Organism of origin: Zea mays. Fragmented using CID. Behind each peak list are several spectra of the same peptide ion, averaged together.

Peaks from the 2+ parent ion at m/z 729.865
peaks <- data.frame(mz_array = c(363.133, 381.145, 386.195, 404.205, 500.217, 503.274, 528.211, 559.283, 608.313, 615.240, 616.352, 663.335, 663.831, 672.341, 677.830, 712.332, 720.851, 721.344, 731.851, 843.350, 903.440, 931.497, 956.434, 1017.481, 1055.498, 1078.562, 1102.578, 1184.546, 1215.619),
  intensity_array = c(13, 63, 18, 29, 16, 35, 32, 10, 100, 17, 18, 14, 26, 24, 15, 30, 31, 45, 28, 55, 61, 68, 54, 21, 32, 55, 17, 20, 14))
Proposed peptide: DQHFSDLIVEQK, probability 99%
Modified residues: none
Formula: C64H99N17O22
Monoisotopic mass: 1457.7151 Da
From protein: Methionine S-methyltransferase (MMT1, Q8W519)
Protein positions: 966-977
Residues whose order the peaks leave open: D6-L7, Q11-K12
Fragment ions:
* 363.133 = b3-H2O
* 381.145 = b3
* 386.195 = y3-H2O
* 404.205 = y3
* 500.217 = a4
* 503.274 = y4
* 528.211 = b4
* 608.313 = y10(2+)
* 615.240 = b5
* 616.352 = y5
* 663.335 = y11-H2O(2+)
* 663.831 = y11-NH3(2+)
* 672.341 = y11(2+)
* 720.851 = precursor-H2O(2+)
* 721.344 = precursor-NH3(2+)
* 843.350 = b7
* 931.497 = y8
* 956.434 = b8
* 1055.498 = b9
* 1078.562 = y9
* 1184.546 = b10
* 1215.619 = y10